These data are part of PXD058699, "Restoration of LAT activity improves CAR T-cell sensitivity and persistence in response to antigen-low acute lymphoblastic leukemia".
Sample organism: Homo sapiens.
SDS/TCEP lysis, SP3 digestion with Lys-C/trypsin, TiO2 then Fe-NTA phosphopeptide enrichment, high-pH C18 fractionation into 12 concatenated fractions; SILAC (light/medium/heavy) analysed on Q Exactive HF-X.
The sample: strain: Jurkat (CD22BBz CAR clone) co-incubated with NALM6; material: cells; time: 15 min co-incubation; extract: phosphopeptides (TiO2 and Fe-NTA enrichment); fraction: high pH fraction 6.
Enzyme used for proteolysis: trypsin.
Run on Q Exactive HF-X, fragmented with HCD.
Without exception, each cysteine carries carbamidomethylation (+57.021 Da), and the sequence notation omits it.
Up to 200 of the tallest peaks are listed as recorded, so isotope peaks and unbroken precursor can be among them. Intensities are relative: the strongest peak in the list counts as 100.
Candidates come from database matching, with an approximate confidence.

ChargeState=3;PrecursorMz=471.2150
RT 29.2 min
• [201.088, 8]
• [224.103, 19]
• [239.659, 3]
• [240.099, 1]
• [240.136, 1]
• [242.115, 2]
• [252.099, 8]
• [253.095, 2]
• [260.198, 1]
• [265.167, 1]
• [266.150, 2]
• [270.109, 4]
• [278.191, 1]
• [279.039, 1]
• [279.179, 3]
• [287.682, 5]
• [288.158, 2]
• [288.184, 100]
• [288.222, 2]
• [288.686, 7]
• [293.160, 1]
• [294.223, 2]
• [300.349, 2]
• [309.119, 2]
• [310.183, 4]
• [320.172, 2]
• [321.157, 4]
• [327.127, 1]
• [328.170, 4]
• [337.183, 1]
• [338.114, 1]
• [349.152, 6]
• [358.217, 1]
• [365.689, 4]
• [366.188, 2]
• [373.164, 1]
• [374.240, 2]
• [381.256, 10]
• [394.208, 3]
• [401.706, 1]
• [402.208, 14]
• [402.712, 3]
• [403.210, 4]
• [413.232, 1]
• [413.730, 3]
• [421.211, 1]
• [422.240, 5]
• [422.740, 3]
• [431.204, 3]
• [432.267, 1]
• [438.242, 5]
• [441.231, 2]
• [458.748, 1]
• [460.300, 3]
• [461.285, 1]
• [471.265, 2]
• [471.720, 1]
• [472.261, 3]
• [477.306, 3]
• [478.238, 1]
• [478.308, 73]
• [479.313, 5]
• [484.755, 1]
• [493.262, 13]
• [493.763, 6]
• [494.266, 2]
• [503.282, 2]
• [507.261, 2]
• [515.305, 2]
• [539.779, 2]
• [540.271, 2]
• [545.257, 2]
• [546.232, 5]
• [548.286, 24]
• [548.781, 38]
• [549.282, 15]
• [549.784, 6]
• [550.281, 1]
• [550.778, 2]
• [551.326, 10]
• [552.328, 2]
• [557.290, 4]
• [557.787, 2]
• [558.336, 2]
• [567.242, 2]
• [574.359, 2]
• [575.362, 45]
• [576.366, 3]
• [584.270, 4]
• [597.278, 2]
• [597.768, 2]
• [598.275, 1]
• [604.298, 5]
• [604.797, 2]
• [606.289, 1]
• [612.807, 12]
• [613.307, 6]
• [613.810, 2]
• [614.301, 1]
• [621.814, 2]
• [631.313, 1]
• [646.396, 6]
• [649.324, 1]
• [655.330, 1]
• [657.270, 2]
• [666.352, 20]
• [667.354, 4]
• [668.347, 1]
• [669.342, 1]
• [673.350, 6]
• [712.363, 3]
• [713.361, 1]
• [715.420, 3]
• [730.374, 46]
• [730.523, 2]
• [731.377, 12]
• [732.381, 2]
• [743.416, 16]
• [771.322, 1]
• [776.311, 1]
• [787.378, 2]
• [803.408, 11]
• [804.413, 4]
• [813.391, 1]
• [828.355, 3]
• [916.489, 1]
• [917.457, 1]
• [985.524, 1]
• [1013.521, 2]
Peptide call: AEQS[+79.9663]LHDLQER[+6.0201]
Confidence in the match: almost certain, 99%
Calculated monoisotopic mass: 1410.6236 Da; Cleavages seen: 7 of 10; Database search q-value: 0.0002; Protein: Stromal interaction molecule 1 (STIM1, Q13586); Location: 254-264; Organism: Homo sapiens; Precursor neutral mass: 1410.623 Da
Assigned peaks: 201.088 -> b2+, 293.160 -> y2-NH3+, 310.183 -> y2+, 402.208 -> y6++, 402.712 -> y6++ isotope, 421.211 -> y3-NH3+, 438.242 -> y3+, 458.748 -> y7++, 493.262 -> y8-H3PO4++, 493.763 -> y8-H3PO4++ isotope, 494.266 -> y8-H3PO4++ 2nd isotope, 551.326 -> y4+, 552.328 -> y4+ isotope, 557.290 -> y9-H3PO4++, 557.787 -> y9-H3PO4++ isotope, 597.278 -> y9-H2O++, 597.768 -> y9-NH3++, 598.275 -> y9-NH3++ isotope, 606.289 -> y9++, 621.814 -> y10-H3PO4++, 649.324 -> y5-NH3+, 666.352 -> y5+, 667.354 -> y5+ isotope, 803.408 -> y6+, 804.413 -> y6+ isotope, 916.489 -> y7+, 985.524 -> y8-H3PO4+